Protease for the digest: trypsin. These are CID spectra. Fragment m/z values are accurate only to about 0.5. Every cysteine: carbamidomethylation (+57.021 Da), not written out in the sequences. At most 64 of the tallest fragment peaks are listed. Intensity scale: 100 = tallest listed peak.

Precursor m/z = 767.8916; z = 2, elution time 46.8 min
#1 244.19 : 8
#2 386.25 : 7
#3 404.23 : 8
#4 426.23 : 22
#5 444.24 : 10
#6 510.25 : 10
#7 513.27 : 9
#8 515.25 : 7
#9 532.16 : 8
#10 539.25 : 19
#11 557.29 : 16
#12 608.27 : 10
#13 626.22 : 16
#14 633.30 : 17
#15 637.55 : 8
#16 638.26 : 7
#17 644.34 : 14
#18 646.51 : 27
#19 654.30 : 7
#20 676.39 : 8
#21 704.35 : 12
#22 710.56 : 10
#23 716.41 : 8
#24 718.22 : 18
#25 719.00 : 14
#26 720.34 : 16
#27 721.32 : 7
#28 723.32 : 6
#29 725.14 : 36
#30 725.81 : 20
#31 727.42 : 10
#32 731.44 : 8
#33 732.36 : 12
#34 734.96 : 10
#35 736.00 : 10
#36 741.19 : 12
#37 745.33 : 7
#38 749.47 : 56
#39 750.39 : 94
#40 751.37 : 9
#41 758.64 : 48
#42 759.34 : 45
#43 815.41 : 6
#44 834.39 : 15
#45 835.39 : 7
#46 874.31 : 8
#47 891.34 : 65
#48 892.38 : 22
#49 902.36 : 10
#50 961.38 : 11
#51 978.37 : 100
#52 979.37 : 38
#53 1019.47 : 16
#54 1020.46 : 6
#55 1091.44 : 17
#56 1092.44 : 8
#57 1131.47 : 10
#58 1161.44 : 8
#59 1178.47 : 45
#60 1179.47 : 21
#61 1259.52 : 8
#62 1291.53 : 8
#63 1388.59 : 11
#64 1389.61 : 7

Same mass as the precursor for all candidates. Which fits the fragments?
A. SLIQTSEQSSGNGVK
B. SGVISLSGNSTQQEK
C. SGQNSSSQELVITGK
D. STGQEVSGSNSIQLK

B - SGVISLSGNSTQQEK.

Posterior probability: 0.99
Fragment assignments: 244.19 [b3], 386.25 [y3-H2O], 404.23 [y3], 426.23 [b5-H2O], 444.24 [b5], 515.25 [y4-NH3], 532.16 [y4], 539.25 [b6-H2O], 557.29 [b6], 626.22 [b7-H2O], 633.30 [y5], 644.34 [b7], 646.51 [y12 2+], 720.34 [y6], 721.32 [y6 M+1], 758.64 [precursor-H2O 2+], 815.41 [b9], 834.39 [y7], 835.39 [y7 M+1], 874.31 [y8-NH3], 891.34 [y8], 892.38 [y8 M+1], 902.36 [b10], 961.38 [y9-NH3], 978.37 [y9], 979.37 [y9 M+1], 1091.44 [y10], 1092.44 [y10 M+1], 1131.47 [b12], 1178.47 [y11], 1179.47 [y11 M+1], 1259.52 [b13], 1291.53 [y12], 1388.59 [b14], 1389.61 [b14 M+1]